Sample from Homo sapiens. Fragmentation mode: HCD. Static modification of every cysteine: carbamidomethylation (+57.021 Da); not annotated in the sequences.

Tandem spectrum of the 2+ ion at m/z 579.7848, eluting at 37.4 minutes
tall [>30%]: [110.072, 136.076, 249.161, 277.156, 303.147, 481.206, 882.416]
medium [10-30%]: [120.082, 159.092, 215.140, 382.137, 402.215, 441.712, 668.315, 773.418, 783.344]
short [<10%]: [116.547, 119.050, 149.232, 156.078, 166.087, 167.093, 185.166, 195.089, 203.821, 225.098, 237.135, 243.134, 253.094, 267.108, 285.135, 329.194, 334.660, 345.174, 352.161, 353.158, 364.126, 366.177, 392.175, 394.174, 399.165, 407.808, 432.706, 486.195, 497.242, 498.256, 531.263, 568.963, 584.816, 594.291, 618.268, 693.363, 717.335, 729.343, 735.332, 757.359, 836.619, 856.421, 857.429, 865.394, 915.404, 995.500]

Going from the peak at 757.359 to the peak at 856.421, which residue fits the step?
Gap 99.062: valine (V), residue mass 99.068.

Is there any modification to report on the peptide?
No, nothing to report.

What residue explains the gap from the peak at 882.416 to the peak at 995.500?
The observed gap, 113.084, agrees with the residue mass of leucine or isoleucine (L/I), 113.084.

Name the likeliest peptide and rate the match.
1. YLVDHEVHF | 99%

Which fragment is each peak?
y(1) +F: 166.09
y(2) +H: 303.15
y(3) +V: 402.22
y(4) +E: 531.26
y(5) +H: 668.32
y(5)^2: 334.66
y(6) +D: 783.34
y(6)^2: 392.18
y(7) +V: 882.42
y(7)^2: 441.71
y(8) +L: 995.50
y(8)^2: 498.26
b(2) +YL: 277.16
b(6): 757.36
b(7) +V: 856.42
b(8)^2 +H: 497.24
y(2)-18: 285.14
y(7)-18^2: 432.71
a(2): 249.16
internal-DH-28: 225.10
internal-VH: 237.14
internal-DH: 253.09
internal-HE: 267.11
internal-VDH: 352.16
internal-DHE-18: 364.13
internal-HEV: 366.18
internal-DHE: 382.14
internal-VDHE: 481.21
imm(H): 110.07
imm(F): 120.08
imm(Y): 136.08
b(7) iso1: 857.43

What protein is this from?
Fibulin-7 (FBLN7, Q53RD9), residues 97 to 105.

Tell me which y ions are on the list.
y1, y2, y3, y4, y5, y6, y7 and y8.

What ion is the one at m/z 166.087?
m/z 166.087 is y(1): the last residue (F), charge 1+.